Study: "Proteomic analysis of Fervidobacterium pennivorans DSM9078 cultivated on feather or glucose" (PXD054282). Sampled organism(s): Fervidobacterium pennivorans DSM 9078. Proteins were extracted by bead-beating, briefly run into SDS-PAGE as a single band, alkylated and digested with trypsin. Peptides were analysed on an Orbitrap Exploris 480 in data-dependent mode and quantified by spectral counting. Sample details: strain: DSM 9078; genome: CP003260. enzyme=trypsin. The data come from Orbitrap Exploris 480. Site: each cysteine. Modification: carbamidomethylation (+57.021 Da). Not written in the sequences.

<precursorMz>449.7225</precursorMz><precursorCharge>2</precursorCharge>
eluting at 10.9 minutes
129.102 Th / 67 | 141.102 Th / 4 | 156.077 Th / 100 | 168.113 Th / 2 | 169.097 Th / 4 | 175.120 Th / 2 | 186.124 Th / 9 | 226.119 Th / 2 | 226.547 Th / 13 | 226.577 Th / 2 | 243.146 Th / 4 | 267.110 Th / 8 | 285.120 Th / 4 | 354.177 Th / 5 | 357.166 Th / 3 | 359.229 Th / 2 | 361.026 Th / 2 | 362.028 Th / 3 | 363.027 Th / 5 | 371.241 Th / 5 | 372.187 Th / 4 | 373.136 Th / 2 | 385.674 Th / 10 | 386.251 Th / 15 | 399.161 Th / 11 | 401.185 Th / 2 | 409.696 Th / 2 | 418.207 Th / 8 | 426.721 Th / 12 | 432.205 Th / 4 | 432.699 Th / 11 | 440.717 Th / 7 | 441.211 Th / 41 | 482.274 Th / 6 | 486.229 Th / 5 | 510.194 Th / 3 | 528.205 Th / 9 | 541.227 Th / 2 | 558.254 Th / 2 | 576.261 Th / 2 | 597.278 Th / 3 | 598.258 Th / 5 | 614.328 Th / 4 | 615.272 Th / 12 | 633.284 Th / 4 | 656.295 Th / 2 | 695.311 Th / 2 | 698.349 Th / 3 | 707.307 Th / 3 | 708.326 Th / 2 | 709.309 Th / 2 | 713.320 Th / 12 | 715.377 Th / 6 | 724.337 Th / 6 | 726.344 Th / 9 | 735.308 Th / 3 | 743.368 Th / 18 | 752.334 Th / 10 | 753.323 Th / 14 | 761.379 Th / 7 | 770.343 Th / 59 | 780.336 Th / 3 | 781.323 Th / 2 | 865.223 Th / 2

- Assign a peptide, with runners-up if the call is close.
    KGGKENEH: 99%

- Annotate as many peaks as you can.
  y1	156.08
y2	285.12
y3	399.16
y4	528.21
y5	656.30
y6	713.32
y6(2+)	357.17
y7	770.34
y7(2+)	385.67
b2	186.12
b3	243.15
b4	371.24
b6	614.33
b7	743.37
b7(2+)	372.19
y2-H2O	267.11
y4-H2O	510.19
y6-H2O	695.31
y7-H2O	752.33
y7-NH3	753.32
b2-H2O	168.11
b2-NH3	169.10
b3-NH3	226.12
b5-H2O	482.27
b7-NH3	726.34
a7	715.38
p-H2O(2+)	440.72
p-NH3(2+)	441.21
internal ENE	373.14

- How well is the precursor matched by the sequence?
  Error in ppm: 0.0 (calculated m/z 449.7225).